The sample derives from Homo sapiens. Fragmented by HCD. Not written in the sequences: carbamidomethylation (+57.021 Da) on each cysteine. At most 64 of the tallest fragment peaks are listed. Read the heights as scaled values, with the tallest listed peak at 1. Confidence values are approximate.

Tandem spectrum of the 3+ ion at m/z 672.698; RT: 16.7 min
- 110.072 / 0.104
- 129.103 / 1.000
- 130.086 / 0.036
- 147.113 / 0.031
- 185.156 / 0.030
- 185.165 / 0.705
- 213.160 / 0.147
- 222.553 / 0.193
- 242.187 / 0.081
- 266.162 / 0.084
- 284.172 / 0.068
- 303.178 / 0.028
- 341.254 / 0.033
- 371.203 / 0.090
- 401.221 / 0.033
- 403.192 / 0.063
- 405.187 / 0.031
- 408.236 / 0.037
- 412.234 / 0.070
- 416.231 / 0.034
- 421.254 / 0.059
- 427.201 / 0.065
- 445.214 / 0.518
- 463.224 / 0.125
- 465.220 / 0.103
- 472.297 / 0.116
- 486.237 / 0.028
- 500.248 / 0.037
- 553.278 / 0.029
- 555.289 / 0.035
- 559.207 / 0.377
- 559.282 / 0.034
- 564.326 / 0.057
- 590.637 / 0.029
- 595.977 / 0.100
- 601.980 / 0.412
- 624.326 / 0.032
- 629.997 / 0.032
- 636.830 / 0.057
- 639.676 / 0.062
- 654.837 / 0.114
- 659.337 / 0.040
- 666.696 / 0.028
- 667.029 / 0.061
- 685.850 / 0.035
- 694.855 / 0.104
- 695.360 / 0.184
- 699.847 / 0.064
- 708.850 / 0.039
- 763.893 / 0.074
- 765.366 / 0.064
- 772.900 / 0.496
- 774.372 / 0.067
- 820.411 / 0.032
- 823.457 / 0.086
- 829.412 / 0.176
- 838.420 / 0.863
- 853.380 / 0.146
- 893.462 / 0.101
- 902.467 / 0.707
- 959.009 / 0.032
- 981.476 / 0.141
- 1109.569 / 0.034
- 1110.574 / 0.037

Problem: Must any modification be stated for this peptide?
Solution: No, none to report.

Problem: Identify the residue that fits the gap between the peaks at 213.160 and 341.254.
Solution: The spacing comes out at 128.094. That corresponds to lysine (K), residue mass 128.095.

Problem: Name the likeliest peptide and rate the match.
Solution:
- VIKMGVAAHKKSHEESHK (secure, 99%)

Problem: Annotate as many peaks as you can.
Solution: immonium H 110.07, y1-H2O 129.10, y1-NH3 130.09, y1 147.11, a2 185.17, b2 213.16, int. IK 242.19, y2-H2O 266.16, y2 284.17, b3 341.25, y3 371.20, int. AAHK 408.24, int. KMGV 416.23, b4 472.30, y4 500.25, y9^2 555.29, y15^3 559.28, y16^3 601.98, y17^3 639.68, y11^2 659.34, p-H2O^3 666.70, p-NH3^3 667.03, y12-H2O^2 685.85, y12^2 694.86, y14-H2O^2 763.89, y14^2 772.90, y15-H2O^2 829.41, y15^2 838.42, y7 853.38, y16-H2O^2 893.46, y16^2 902.47, y17^2 959.01, y8 981.48, y9 1109.57, y9 M+1 1110.57